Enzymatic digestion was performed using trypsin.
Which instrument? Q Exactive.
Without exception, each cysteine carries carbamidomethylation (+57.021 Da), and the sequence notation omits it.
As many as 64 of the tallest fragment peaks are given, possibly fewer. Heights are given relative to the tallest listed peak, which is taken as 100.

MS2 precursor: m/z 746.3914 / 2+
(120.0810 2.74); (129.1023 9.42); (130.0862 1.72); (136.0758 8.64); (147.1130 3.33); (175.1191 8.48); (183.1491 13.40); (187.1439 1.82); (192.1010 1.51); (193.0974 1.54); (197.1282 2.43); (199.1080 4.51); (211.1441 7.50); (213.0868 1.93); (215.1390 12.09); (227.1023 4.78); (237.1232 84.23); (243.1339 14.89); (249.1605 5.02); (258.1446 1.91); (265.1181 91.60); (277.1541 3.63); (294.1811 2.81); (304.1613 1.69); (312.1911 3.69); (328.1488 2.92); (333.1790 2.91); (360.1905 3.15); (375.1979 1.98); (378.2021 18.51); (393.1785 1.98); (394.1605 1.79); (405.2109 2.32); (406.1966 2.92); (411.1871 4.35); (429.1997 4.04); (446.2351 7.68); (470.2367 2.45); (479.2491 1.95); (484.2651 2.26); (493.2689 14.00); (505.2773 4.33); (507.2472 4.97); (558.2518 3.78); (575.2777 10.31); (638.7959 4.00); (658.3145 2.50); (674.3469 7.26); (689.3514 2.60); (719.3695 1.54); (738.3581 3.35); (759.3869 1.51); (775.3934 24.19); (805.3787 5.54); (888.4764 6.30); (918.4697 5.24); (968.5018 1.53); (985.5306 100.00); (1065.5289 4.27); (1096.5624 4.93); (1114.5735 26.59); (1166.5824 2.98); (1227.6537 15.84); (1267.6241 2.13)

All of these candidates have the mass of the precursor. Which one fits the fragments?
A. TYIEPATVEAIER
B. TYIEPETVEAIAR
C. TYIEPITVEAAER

C.

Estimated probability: 99%
Assigned peaks: 175.1191 y(1) | 304.1613 y(2) | 375.1979 y(3) | 446.2351 y(4) | 575.2777 y(5) | 674.3469 y(6) | 775.3934 y(7) | 888.4764 y(8) | 985.5306 y(9) | 493.2689 y(9)^2 | 1114.5735 y(10) | 1227.6537 y(11) | 265.1181 b(2) | 378.2021 b(3) | 507.2472 b(4) | 558.2518 y(5)-NH3 | 968.5018 y(9)-NH3 | 484.2651 y(9)-H2O^2 | 1096.5624 y(10)-H2O | 360.1905 b(3)-H2O | 237.1232 a(2) | 479.2491 a(4) | 183.1491 PI-CO internal | 187.1439 IT-CO internal | 197.1282 IT-H2O internal | 199.1080 EP-CO internal | 211.1441 PI internal | 215.1390 IT internal | 227.1023 EP internal | 243.1339 IE internal | 249.1605 YI-CO internal | 277.1541 YI internal | 294.1811 PIT-H2O internal | 312.1911 PIT internal | 406.1966 YIE internal | 136.0758 immonium Y